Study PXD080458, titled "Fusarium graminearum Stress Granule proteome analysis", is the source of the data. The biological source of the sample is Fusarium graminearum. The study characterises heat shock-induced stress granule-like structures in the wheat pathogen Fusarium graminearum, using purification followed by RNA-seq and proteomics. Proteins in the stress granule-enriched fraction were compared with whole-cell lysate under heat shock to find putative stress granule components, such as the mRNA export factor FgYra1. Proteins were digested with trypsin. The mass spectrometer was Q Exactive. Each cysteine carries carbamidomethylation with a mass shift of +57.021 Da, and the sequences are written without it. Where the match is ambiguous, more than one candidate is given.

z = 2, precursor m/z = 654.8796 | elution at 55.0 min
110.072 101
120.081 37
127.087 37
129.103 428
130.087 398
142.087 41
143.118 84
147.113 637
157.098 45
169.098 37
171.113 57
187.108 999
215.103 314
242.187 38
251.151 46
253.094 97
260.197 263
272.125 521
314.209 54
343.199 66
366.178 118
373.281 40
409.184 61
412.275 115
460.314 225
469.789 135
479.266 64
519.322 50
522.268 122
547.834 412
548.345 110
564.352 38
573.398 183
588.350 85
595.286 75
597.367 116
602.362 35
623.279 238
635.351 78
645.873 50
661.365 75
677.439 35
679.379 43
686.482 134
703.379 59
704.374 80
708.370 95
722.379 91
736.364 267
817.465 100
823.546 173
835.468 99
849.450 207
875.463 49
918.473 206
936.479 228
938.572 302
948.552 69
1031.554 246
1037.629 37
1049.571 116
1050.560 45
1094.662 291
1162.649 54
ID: DVGVDHIISLIK - 99%
Modifications: none
Intensity explained: 84%
Cleavages seen: 11 of 11
Residues whose order the peaks leave open: none
Explained peaks:
* 147.11 = y1
* 260.20 = y2
* 373.28 = y3
* 460.31 = y4
* 573.40 = y5
* 686.48 = y6
* 823.55 = y7
* 412.28 = y7^2+
* 938.57 = y8
* 469.79 = y8^2+
* 1037.63 = y9
* 519.32 = y9^2+
* 1094.66 = y10
* 547.83 = y10^2+
* 597.37 = y11^2+
* 215.10 = b2
* 272.13 = b3
* 623.28 = b6
* 736.36 = b7
* 849.45 = b8
* 936.48 = b9
* 1049.57 = b10
* 1162.65 = b11
* 129.10 = y1-H2O
* 130.09 = y1-NH3
* 242.19 = y2-H2O
* 918.47 = b9-H2O
* 1031.55 = b10-H2O
* 187.11 = a2
* 595.29 = a6
* 708.37 = a7
* 645.87 = parent-H2O^2+
* 157.10 = internal VG
* 251.15 = internal HI
* 253.09 = internal DH
* 314.21 = internal IIS
* 366.18 = internal DHI
* 409.18 = internal GVDH
* 479.27 = internal DHII
* 110.07 = Imm-H